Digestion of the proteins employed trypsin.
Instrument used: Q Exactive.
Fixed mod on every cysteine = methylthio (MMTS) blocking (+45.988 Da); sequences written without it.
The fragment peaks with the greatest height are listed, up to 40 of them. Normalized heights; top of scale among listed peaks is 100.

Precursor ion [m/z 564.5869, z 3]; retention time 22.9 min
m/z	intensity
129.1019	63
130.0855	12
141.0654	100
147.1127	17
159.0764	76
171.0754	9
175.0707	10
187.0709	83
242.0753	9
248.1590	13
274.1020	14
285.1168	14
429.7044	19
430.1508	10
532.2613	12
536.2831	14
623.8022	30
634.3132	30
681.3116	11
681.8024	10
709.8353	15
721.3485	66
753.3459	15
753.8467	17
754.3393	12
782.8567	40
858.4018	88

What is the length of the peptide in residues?
17 residues long.

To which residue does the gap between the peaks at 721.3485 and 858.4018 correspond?
Measured gap 137.0533 versus residue mass 137.0589: a match to histidine (H).

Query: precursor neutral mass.
By the relation M = (m/z − 1.00728) × 3, M is 1690.739 Da.

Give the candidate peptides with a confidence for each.
ADSGDTSSIHSSANNTK (very strong)

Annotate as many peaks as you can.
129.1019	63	y1-H2O
130.0855	12	y1-NH3
141.0654	100	?
147.1127	17	y1
159.0764	76	a2
171.0754	9	?
175.0707	10	SS internal
187.0709	83	b2
242.0753	9	?
248.1590	13	y2
274.1020	14	b3
285.1168	14	?
429.7044	19	y8^2
430.1508	10	?
532.2613	12	?
536.2831	14	?
623.8022	30	y12^2
634.3132	30	y6
681.3116	11	y13^2
681.8024	10	?
709.8353	15	y14^2
721.3485	66	y7
753.3459	15	y15^2
753.8467	17	y15^2 iso1
754.3393	12	?
782.8567	40	?
858.4018	88	y8

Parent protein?
Vacuolar protein sorting-associated protein 74 (VPS74, Q06385), residues 12 to 28.

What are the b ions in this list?
b2 and b3.